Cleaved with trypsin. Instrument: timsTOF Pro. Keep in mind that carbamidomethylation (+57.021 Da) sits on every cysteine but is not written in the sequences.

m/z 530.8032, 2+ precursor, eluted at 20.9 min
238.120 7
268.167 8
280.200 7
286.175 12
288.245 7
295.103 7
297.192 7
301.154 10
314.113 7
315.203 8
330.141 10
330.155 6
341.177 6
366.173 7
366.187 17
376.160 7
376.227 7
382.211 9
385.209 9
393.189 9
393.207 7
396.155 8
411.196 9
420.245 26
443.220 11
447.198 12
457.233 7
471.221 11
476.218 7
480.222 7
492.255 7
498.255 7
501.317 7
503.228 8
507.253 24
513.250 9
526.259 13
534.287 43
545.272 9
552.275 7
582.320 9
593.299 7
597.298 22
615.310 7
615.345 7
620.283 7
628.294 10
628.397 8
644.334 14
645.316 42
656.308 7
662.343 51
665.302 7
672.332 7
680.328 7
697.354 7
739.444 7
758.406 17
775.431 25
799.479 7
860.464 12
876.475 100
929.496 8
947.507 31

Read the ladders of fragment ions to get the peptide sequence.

The precursor sits at m/z 530.8032 with charge 2+, so the neutral mass is 1059.592 Da.

Series: y; read from: C-terminus; start: water plus a proton (19.018):
y(n) 420.245: +401.227 = unidentified residues
y(n) 534.287: +114.042 = N
y(n) 662.343: +128.056 = Q
y(n) 775.431: +113.088 = L/I
y(n) 876.475: +101.044 = T
y(n) 947.507: +71.032 = A
Going from the last y ion to the whole peptide (MH+): 113.09 = L/I

What the steps support is LATLQN(401.227 Da); they leave the rest open. Any L could be I.

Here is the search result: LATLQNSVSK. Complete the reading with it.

401.227 Da is SVSK, whose residues add up to 401.227.
Whole peptide: calculated 1059.592 Da, measured 1059.592.

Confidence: 99%
Fragment assignments: b3-18 at 268.17, b3 at 286.18, y3-18 at 315.20, internal-QNS at 330.14, y4 at 420.25, internal-LQNS at 443.22, y5 at 534.29, y6-18 at 644.33, y6-17 at 645.32, y6 at 662.34, y7-17 at 758.41, y7 at 775.43, y8 at 876.48, y9-18 at 929.50, y9 at 947.51